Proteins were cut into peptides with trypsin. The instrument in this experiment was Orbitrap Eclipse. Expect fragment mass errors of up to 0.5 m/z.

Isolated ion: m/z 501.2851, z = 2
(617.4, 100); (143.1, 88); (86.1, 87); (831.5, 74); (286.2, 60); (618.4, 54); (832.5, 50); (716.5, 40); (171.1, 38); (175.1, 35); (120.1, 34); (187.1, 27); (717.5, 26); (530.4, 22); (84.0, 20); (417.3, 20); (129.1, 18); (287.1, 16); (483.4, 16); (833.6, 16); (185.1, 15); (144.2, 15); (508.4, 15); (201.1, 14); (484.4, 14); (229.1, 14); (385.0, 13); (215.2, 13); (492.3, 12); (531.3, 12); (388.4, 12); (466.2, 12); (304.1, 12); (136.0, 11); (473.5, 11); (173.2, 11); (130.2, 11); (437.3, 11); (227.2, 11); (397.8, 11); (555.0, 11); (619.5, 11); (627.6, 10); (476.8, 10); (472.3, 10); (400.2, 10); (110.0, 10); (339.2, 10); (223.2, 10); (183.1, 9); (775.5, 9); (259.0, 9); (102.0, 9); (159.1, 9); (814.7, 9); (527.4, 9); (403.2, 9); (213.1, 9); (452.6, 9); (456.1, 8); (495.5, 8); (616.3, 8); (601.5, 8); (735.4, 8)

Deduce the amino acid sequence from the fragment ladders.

With m/z 501.2851 and charge 2+, the precursor has a neutral mass of 1000.556 Da.

Reading the y ions from the C-terminus, with water plus a proton (19.018) as the start:
y1 175.1: +156.1 = R
y2 304.1: +129.0 = E
y3 417.3: +113.2 = L/I
y4 530.4: +113.1 = L/I
y5 617.4: +87.0 = S
y6 716.5: +99.1 = V
y7 831.5: +115.0 = D
Interval from the last y ion to the full peptide (MH+): 170.1 = maybe A + V, or G + L/I; order not shown

b series, read from the N-terminus, starting from a proton (1.007):
b2 171.1: +170.1 = maybe A + V, or G + L/I; order not shown
b3 286.2: +115.1 = D
b ion 472.3: +186.1 = maybe W, or A + D, or E + G, or S + V; order not shown

These singly charged ions give only part of the sequence: [gap 170.1]DVSLLER. Any L could be I.

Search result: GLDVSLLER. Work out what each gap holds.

GL accounts for the 170.1 gap (calc. 170.106).
Whole peptide: calculated 1000.555 Da, measured 1000.556.

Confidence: 0.99
Peak assignments: y_1 = 175.1; y_2 = 304.1; y_3 = 417.3; y_4 = 530.4; y_5 = 617.4; y_6 = 716.5; y_7 = 831.5; b_2 = 171.1; b_3 = 286.2; b_5 = 472.3; y_3-NH3 = 400.2; a_2 = 143.1; p-H2O²⁺ = 492.3; immonium L/I = 86.1; y_5+i = 618.4; y_7+i = 832.5